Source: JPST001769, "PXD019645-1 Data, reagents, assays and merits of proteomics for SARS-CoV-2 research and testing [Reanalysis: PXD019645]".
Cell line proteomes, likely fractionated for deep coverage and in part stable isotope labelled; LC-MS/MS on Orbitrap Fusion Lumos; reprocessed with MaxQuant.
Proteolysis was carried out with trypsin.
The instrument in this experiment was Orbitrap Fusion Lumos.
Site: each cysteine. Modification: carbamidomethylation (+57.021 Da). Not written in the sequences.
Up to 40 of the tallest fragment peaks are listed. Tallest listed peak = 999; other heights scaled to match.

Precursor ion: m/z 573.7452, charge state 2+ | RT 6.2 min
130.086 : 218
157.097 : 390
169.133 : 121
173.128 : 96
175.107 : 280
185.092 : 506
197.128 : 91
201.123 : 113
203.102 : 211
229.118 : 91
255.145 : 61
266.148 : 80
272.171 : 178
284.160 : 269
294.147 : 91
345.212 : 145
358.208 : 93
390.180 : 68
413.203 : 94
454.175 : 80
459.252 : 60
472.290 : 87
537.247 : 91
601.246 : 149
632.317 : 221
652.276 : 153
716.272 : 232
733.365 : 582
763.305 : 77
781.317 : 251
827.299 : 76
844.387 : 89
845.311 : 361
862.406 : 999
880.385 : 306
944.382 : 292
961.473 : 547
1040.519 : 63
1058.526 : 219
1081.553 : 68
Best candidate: TTVEDFCM[Oxidation]K (prob. 99%)
Modifications: oxidation on M8
Molecular formula: C47H75N11O18S2
Theoretical neutral mass: 1145.4733 Da
Intensity explained: 45%
Precursor neutral mass: 1145.476 Da
Assignments: 130.086 y1-NH3; 175.107 a2; 185.092 b2-H2O; 203.102 b2; 284.160 b3-H2O; 294.147 y2; 390.180 y3-CH4SO; 413.203 b4-H2O; 454.175 y3; 537.247 y4-CH4SO; 601.246 y4; 652.276 y5-CH4SO; 716.272 y5; 781.317 y6-CH4SO; 827.299 y6-H2O; 845.311 y6; 880.385 y7-CH4SO; 944.382 y7